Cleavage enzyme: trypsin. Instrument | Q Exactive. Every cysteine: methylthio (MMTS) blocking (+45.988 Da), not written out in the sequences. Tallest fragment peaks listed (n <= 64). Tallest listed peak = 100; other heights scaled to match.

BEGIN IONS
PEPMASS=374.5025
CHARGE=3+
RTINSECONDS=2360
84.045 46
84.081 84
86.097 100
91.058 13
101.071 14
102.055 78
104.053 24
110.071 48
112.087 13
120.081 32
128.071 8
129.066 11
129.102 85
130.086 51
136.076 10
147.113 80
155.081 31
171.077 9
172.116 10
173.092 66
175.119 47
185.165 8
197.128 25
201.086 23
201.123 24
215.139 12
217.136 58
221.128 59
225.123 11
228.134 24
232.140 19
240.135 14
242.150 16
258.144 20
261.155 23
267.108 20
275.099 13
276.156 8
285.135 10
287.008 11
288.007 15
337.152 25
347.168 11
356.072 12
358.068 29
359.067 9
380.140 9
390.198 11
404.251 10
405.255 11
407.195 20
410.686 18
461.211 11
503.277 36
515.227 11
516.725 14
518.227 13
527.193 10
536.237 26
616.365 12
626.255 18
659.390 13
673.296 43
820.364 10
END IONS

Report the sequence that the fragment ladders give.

Precursor: m/z 374.5025; charge: 3+; neutral mass: 1120.486 Da.

y-ion ladder, read starting at the C-terminus, from H2O plus a proton (19.018):
y1 147.113: +128.095 = K
y2 276.156: +129.043 = E
y3 407.195: +131.039 = M
y4 536.237: +129.042 = E
y5 673.296: +137.059 = H
y6 820.364: +147.068 = F
What is left from the last y ion to MH+: 301.13 = an unresolved gap

These steps get as far as [gap 301.13]FHEMEK, leaving the gaps open.

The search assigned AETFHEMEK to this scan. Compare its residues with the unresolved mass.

AET weighs 301.127, for the gap of 301.13.
Total: 1120.486 Da calculated, 1120.486 Da from the precursor.

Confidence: 0.99
Fragment ions: 129.10 [y1-H2O]; 84.08 [immonium K-NH3]; 147.11 [y1]; 102.06 [immonium E]; 173.09 [a2]; 130.09 [y1-NH3]; 110.07 [immonium H]; 84.05 [immonium E-H2O]; 673.30 [y5]; 120.08 [immonium F]; 536.24 [y4]; 337.15 [y5^2]; 104.05 [immonium M]; 201.09 [b2]; 258.14 [y2-H2O]; 407.20 [y3]; 410.69 [y6^2]; 516.73 [y8-H2O^2]; 518.23 [y4-H2O]; 515.23 [int(ETFH)]; 461.21 [y7^2]; 527.19 [int(HEME)]; 820.36 [y6]; 276.16 [y2]